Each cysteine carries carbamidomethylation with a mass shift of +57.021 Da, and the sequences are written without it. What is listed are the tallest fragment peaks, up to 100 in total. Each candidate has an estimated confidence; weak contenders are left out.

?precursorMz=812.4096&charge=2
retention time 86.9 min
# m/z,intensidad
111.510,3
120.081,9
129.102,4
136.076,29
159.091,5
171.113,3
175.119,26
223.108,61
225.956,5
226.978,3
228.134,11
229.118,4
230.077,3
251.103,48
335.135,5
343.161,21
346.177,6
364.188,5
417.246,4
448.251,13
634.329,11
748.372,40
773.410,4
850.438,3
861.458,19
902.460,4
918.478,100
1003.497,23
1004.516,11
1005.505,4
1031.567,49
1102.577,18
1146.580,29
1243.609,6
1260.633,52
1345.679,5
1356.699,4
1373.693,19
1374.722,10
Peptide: SYLNDLGINWSSVR (confident, 99%)
Error: -0.4 ppm; Matched intensity: 80%; Bonds covered: 10 of 13; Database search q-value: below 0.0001; Protein: Methyltransferase (LOC101252680, A0A3Q7G6U9); Residues: 604-617; Order taken from the database: S1-Y2, S11-V13
Fragment ions: 136.08 = imm Y | 159.09 = imm W | 171.11 = internal LG | 175.12 = y_1 | 223.11 = a_2 | 228.13 = internal LN | 229.12 = internal DL | 230.08 = internal ND | 251.10 = b_2 | 343.16 = internal LND | 346.18 = b_3-H2O | 364.19 = b_3 | 448.25 = y_4 | 634.33 = y_5 | 748.37 = y_6 | 861.46 = y_7 | 918.48 = y_8 | 1031.57 = y_9 | 1146.58 = y_10 | 1243.61 = y_11-NH3 | 1260.63 = y_11 | 1356.70 = y_12-NH3

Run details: Sample origin: Solanum lycopersicum. Sample conditions: strain: Micro-Tom; material: stamens from 10 mm floral buds. Digest: trypsin. Tandem mass spectra were obtained on Q Exactive.